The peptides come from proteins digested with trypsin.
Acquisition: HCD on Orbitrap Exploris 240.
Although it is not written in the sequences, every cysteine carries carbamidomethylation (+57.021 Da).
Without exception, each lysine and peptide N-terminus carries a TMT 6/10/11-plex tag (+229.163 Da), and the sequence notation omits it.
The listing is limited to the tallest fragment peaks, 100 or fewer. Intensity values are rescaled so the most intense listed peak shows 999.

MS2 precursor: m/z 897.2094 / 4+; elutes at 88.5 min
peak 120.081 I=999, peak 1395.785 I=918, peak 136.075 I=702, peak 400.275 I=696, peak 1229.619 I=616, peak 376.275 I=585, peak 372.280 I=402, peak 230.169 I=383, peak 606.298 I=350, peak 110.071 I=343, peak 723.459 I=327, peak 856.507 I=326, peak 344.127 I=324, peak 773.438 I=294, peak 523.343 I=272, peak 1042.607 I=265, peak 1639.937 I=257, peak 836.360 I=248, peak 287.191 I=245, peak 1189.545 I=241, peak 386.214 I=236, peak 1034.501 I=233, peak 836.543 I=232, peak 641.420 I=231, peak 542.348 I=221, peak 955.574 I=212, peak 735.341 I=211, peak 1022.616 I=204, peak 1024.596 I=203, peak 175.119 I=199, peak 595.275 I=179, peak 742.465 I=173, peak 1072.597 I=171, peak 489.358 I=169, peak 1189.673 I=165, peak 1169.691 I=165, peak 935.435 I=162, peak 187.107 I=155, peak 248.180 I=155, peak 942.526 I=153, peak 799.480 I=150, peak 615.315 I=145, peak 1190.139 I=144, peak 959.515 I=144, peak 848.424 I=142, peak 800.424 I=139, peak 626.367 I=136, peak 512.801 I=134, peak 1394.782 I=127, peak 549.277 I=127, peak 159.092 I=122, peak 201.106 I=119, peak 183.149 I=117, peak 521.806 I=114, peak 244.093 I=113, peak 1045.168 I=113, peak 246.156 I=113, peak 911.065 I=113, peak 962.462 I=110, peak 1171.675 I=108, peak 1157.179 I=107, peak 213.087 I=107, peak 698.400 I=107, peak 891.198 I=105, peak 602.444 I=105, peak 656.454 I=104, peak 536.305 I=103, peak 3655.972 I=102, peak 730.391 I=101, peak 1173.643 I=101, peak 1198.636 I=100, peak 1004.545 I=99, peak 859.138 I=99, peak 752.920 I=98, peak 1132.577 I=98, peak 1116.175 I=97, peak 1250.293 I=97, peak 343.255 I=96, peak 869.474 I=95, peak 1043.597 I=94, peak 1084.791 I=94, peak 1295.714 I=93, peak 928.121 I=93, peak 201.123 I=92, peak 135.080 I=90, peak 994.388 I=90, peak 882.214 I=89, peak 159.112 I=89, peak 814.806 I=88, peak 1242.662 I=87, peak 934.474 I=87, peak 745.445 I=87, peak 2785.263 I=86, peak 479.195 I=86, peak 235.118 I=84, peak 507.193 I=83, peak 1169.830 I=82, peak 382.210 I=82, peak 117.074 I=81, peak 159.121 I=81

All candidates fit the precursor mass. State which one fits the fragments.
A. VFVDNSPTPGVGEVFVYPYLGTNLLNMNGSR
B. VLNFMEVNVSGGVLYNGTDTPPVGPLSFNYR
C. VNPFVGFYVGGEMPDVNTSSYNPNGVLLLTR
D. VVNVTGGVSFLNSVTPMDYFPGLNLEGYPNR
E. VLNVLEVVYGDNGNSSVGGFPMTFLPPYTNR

Candidate D, VVNVTGGVSFLNSVTPMDYFPGLNLEGYPNR.

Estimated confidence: 0.99
Assignments:
- 120.081: imm. F
- 136.075: imm. Y
- 175.119: y1
- 230.169: cleaved tag
- 344.127: internal PMD
- 382.210: internal PGLN
- 386.214: y3
- 507.193: internal PMDY
- 542.348: b3
- 549.277: y4
- 606.298: y5
- 615.315: y11^2+
- 641.420: b4
- 735.341: y6
- 742.465: b5
- 799.480: b6
- 848.424: y7
- 856.507: b7
- 955.574: b8
- 962.462: y8
- 1024.596: b9-H2O
- 1042.607: b9
- 1132.577: y10
- 1171.675: b10-H2O
- 1189.673: b10
- 1229.619: y11